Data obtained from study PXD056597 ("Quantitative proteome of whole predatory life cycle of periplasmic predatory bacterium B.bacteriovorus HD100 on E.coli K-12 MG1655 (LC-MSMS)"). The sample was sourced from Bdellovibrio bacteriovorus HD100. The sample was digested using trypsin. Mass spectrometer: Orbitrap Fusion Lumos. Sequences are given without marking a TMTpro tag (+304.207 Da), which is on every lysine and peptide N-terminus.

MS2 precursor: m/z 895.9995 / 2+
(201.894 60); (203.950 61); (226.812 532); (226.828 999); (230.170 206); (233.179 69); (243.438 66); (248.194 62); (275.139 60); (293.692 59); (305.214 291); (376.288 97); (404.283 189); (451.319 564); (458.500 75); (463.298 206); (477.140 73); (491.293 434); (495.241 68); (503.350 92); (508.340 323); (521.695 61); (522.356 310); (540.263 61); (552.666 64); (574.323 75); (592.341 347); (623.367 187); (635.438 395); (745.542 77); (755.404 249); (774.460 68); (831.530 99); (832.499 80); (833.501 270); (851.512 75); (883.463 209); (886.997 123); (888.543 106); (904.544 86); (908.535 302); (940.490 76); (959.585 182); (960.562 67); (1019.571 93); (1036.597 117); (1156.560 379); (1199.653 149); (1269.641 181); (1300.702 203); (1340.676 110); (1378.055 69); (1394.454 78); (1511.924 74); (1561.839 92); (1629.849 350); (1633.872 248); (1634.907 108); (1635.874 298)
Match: WTYQGTDLAK (prob. 0.99)
Chemical formula: C70[13C]14H129N15[15N]4O23
Precursor mass error: -0.9 ppm
Residues the ladder does not order: T6-D7
Fragment matches: 305.214 (intact tag), 451.319 (y(1)), 463.298 (a(1)), 491.293 (b(1)), 522.356 (y(2)), 574.323 (b(2)-H2O), 592.341 (b(2)), 635.438 (y(3)), 755.404 (b(3)), 833.501 (y(5)-H2O), 851.512 (y(5)), 883.463 (b(4)), 886.997 (precursor-H2O++), 908.535 (y(6)), 940.490 (b(5)), 1019.571 (y(7)-NH3), 1036.597 (y(7)), 1156.560 (b(7)), 1199.653 (y(8)), 1269.641 (b(8)), 1300.702 (y(9)), 1340.676 (b(9))
Probably co-isolated: VVNTLGAPIDGK (2+), giving 503.350 (b(2)), 508.340 (y(2)), 623.367 (y(3)), 831.530 (b(5)), 888.543 (b(6)), 904.544 (y(6)), 959.585 (b(7))